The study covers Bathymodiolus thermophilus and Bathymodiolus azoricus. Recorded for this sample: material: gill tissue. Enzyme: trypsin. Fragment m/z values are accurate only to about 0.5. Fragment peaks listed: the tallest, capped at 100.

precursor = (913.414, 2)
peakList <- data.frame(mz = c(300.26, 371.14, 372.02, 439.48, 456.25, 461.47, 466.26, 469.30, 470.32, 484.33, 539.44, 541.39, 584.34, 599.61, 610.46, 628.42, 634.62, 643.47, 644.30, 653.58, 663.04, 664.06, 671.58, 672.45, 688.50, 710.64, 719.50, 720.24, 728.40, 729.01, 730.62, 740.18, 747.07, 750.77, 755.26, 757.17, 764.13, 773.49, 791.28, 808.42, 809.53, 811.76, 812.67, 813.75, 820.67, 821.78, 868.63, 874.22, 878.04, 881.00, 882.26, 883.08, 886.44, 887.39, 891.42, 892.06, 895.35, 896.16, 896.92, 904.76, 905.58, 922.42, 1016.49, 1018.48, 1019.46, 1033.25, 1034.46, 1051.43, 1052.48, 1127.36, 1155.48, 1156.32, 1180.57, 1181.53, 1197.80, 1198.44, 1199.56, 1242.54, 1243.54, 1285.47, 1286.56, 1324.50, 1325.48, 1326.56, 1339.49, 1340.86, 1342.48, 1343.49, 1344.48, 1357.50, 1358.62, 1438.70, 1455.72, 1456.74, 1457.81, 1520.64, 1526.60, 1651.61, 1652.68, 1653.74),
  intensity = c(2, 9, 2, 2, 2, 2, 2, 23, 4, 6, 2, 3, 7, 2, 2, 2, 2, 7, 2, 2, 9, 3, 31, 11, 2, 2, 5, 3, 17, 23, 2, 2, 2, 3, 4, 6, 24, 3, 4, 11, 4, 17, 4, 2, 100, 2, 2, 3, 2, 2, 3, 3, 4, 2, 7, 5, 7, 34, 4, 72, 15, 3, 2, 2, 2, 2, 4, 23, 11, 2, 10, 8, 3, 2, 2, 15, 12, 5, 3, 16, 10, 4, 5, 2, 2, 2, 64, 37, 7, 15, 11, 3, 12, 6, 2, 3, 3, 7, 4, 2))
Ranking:
- ADIAIGSFENHSDYMR: 99%
Formula: C78H116N22O27S | Calculated mass: 1824.8101 Da | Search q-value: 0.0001 | Order not shown by the fragments: A1-D2
Fragment ions: 820.67 is y14^2; 904.76 is prec-18^2; 1342.48 is y11; 1343.49 is y11 M+1; 671.58 is y11^2 or y5; 764.13 is y13^2; 469.30 is y3; 1051.43 is y8; 728.40 is y12^2; 1285.47 is y10; 1357.50 is b13; 1198.44 is y9; 1455.72 is y12; 1199.56 is y9 M+1; 808.42 is y6; 1358.62 is b13 M+1; 1052.48 is y8 M+1; 1155.48 is b11; 1286.56 is y10 M+1; 371.14 is b4; 663.04 is y11-18^2; 1156.32 is b11 M+1; 584.34 is y4; 643.47 is y10^2; 1651.61 is b15; 1456.74 is y12 M+1; 484.33 is b5; 1325.48 is y11-17; 1242.54 is b12; 1324.50 is y11-18; 886.44 is b9-18; 1652.68 is b15 M+1; 1034.46 is y8-17; 470.32 is y3 M+1; 809.53 is y6 M+1; 791.28 is y6-17; 922.42 is y7; 1243.54 is b12 M+1; 1526.60 is y13; 541.39 is b6; 1438.70 is y12-17; 1520.64 is b14; 1180.57 is y9-18; 1033.25 is y8-18; 456.25 is a5; 466.26 is b5-18; 1339.49 is b13-18; 300.26 is b3; 887.39 is b9-18 M+1; 1326.56 is y11-17 M+1; 372.02 is b4 M+1; 1018.48 is b10